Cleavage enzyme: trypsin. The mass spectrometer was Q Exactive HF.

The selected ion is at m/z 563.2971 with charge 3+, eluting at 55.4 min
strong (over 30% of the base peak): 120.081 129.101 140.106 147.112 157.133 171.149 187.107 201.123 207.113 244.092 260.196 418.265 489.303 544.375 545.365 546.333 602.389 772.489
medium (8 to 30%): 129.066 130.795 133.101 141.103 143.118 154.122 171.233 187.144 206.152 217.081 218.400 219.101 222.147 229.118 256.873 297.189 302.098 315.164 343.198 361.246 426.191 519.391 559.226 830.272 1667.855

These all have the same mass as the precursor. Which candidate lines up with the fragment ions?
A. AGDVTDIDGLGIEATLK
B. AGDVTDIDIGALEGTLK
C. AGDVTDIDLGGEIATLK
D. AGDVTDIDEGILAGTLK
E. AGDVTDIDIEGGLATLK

D fits best. Matches (b and y ions) = 6 for A, 7 for B, 7 for C, 10 for D and 8 for E.

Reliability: near certain
Explained peaks: 147.112 (y1 +K) | 260.196 (y2 +L) | 361.246 (y3 +T) | 418.265 (y4 +G) | 489.303 (y5 +A) | 602.389 (y6 +L) | 772.489 (y8 +GI) | 129.066 (b2 +AG) | 244.092 (b3 +D) | 559.226 (b6 +VTD) | 129.101 (y1-18) | 201.123 (y4-17^2) | 426.191 (b5-18) | 217.081 (internal TD) | 229.118 (internal DI) | 302.098 (internal DEG) | 343.198 (internal LAGT)